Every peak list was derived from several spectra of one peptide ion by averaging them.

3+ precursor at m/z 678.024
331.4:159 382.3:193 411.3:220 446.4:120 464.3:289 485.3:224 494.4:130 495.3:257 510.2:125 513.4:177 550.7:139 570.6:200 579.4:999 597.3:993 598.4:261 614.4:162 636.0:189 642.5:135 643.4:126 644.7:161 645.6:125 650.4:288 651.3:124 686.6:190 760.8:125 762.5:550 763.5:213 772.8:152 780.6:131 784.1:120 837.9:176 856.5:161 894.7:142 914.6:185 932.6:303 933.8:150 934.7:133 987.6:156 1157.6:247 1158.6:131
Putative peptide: QVLNNGM(+15.99)TLLGLTPLERM(+15.99)
Confidence in the match: 90%
Modified residues: oxidation on M7 and oxidation on M18 | Chemical formula: C86H150N24O28S2 | Protein match: Probable arginine--tRNA ligase, cytoplasmic (mrs1, O74781) | Location: 601-618
Peak annotations: 331.4 y5++, 762.5 y6, 932.6 y8, 987.6 b9, 494.4 b9++, 1157.6 b11, 579.4 b11++, 636.0 b12++, 686.6 b13++, 914.6 y8-H2O, 780.6 y14-H2O++, 485.3 b9-H2O++, 570.6 b11-H2O++, 763.5 y6 13C

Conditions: Origin (species): Schizosaccharomyces pombe. The experiment used CID for fragmentation. Fragment masses are of low resolution, good to about 0.5 m/z.